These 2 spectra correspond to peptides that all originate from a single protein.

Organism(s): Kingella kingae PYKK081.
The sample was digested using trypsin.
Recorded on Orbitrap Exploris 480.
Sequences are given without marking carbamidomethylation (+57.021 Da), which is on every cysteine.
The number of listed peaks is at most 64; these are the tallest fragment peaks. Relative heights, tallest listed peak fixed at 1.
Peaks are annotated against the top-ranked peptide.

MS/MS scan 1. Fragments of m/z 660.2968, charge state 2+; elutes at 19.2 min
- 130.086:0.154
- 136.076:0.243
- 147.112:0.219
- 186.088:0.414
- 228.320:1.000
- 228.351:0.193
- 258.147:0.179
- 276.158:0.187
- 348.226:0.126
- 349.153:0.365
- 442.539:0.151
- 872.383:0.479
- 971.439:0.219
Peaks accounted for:
* 147.112 = y1
* 276.158 = y2
* 872.383 = y7
* 971.439 = y8
* 186.088 = b2
* 349.153 = b3
* 130.086 = y1-NH3
* 258.147 = y2-H2O
* 136.076 = immonium Y
Shortlist:
#1 ANYVHNETDEK	confident, 99%

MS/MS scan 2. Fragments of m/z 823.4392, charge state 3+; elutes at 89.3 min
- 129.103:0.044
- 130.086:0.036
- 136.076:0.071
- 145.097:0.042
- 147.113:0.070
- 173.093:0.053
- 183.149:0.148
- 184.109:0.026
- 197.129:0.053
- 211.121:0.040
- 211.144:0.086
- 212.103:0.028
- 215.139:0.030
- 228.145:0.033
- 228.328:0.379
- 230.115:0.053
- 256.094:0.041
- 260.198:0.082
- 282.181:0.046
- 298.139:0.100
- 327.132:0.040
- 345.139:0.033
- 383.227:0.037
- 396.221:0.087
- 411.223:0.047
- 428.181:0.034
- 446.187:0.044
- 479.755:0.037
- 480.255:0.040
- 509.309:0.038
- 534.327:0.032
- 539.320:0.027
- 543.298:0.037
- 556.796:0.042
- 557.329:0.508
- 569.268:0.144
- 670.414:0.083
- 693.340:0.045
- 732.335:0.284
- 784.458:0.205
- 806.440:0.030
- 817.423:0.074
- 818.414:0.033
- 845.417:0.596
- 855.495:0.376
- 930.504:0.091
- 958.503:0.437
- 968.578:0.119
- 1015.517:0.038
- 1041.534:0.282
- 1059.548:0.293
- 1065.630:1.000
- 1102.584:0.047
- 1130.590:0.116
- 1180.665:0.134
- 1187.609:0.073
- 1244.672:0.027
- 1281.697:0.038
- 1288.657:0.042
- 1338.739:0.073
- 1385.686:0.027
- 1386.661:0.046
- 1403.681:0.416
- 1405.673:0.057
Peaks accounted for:
* 147.113 = y1
* 260.198 = y2
* 557.329 = y5
* 670.414 = y6
* 784.458 = y7
* 855.495 = y8
* 968.578 = y9
* 1065.630 = y10
* 1180.665 = y11
* 1281.697 = y12
* 1338.739 = y13
* 228.145 = b2
* 569.268 = b5
* 732.335 = b6
* 845.417 = b7
* 958.503 = b8
* 479.755 = b8++
* 1059.548 = b9
* 1130.590 = b10
* 1187.609 = b11
* 1288.657 = b12
* 1403.681 = b13
* 129.103 = y1-H2O
* 130.086 = y1-NH3
* 539.320 = y5-H2O
* 211.121 = b2-NH3
* 1041.534 = b9-H2O
* 556.796 = b10-H2O++
* 1385.686 = b13-H2O
* 1386.661 = b13-NH3
* 693.340 = b13-H2O++
* 817.423 = a7
* 930.504 = a8
* 145.097 = int(TA-CO)
* 173.093 = int(TA)
* 183.149 = int(PL-CO)
* 197.129 = int(LT-H2O)
* 211.144 = int(PL)
* 212.103 = int(TAG-H2O)
* 215.139 = int(LT)
* 230.115 = int(TAG)
* 282.181 = int(PLA)
* 298.139 = int(PAE)
* 345.139 = int(AGTD)
* 411.223 = int(LPAE)
* 509.309 = int(PLANL)
* 136.076 = immonium Y
* 480.255 = b8++ iso1
Shortlist:
#1 ARPEDYLLTAGTDPLANLPAEIK	confident, 99%

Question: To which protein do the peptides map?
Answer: Probable CtpA-like serine protease (NCTC10529_00099, A0AAX2J071).

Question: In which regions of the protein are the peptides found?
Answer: ANYVHNETDEK (58-68), ARPEDYLLTAGTDPLANLPAEIK (283-305).

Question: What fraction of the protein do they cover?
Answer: Covered residues: 34/490 (7%).